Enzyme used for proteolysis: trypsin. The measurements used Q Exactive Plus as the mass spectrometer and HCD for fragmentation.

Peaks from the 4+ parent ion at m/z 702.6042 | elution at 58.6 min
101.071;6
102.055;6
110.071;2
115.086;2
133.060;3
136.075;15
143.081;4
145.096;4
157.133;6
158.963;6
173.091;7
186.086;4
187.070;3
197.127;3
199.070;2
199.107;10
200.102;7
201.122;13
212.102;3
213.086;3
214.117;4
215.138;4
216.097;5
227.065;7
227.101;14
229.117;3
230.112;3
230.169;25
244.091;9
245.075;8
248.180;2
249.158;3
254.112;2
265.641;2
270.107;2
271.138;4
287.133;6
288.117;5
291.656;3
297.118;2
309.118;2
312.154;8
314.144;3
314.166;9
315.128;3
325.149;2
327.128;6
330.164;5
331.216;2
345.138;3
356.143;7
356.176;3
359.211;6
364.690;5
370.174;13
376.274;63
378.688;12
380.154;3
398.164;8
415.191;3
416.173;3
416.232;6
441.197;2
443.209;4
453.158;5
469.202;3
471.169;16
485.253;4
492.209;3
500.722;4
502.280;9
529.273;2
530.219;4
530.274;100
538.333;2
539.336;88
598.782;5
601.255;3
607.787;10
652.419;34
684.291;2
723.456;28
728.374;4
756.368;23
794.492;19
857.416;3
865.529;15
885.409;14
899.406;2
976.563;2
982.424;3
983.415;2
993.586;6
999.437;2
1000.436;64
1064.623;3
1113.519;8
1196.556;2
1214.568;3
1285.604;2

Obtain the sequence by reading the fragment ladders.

For the precursor at m/z 702.6042 in charge state 4+, the neutral mass is 2806.388 Da.

The y-ion series, read from the C-terminus, with a start of 19.018 (water plus a proton):
y1 376.274: +357.256 = K(+229.16)
y2 539.336: +163.062 = Y
y3 652.419: +113.083 = L/I
y4 723.456: +71.037 = A
y5 794.492: +71.036 = A
y6 865.529: +71.037 = A
y7 993.586: +128.057 = Q
y8 1064.623: +71.037 = A
How far from the last y ion to MH+? 1742.77 = unidentified residues

b fragments, read from the N-terminus, starting with one proton (1.007):
b1 359.211: +358.204 = E with the terminal +229.16
b2 416.232: +57.021 = G
b3 530.274: +114.042 = N
b5 756.368: +226.094 = maybe E + P; order not shown
b6 885.409: +129.041 = E
b7 1000.436: +115.027 = D
b8 1113.519: +113.083 = L/I
b9 1214.568: +101.049 = T
b10 1285.604: +71.036 = A

b 1285.604 plus y 1064.623 differs from the neutral mass plus two protons by 458.18 = unidentified residues

Result: (tmt)-EGN[gap 226.094]EDLTA[gap 458.18]AQAAALYK(tmt), incomplete where a mass is shown. L = Leu or Ile.

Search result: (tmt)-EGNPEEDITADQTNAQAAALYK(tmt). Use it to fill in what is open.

226.094 = PE (calculated 226.095)
458.18 = DQTN (calculated 458.176)
The peptide's calculated mass is 2806.403 Da.

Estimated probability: 99%
Peak labels:
  101.07 imm(Q)
  102.06 imm(E)
  115.09 internal AA-CO
  136.08 imm(Y)
  143.08 internal AA
  145.10 internal TA-CO
  173.09 internal TA
  186.09 internal NA
  187.07 internal AD
  197.13 internal IT-H2O
  199.11 internal PE-CO
  200.10 internal AQ
  201.12 internal DI-CO
  212.10 internal NP
  214.12 internal AAA
  215.14 internal IT
  216.10 internal TN
  227.07 internal ED-H2O
  227.10 internal PE
  229.12 internal DI
  230.11 internal QT
  230.17 tag ion
  244.09 internal DQ
  245.08 internal ED
  270.11 internal TAD-H2O
  271.14 internal AQA
  287.13 internal TNA
  288.12 internal TAD
  312.15 internal DIT-H2O
  314.14 internal NAQ
  315.13 internal ADQ
  327.13 internal DQT-H2O
  330.16 internal DIT
  331.22 a(1)
  345.14 internal DQT
  356.14 internal PEE
  359.21 b(1)
  376.27 y(1)
  398.16 internal GNPE
  415.19 internal QTNA
  416.17 internal TADQ
  416.23 b(2)
  471.17 internal PEED
  502.28 a(3)
  530.27 b(3)
  539.34 y(2)
  652.42 y(3)
  723.46 y(4)
  728.37 a(5)
  756.37 b(5)
  794.49 y(5)
  857.42 a(6)
  865.53 y(6)
  885.41 b(6)
  976.56 y(7)-NH3
  982.42 b(7)-H2O
  983.42 b(7)-NH3
  993.59 y(7)
  1000.44 b(7)
  1064.62 y(8)
  1113.52 b(8)
  1196.56 b(9)-H2O
  1214.57 b(9)
  1285.60 b(10)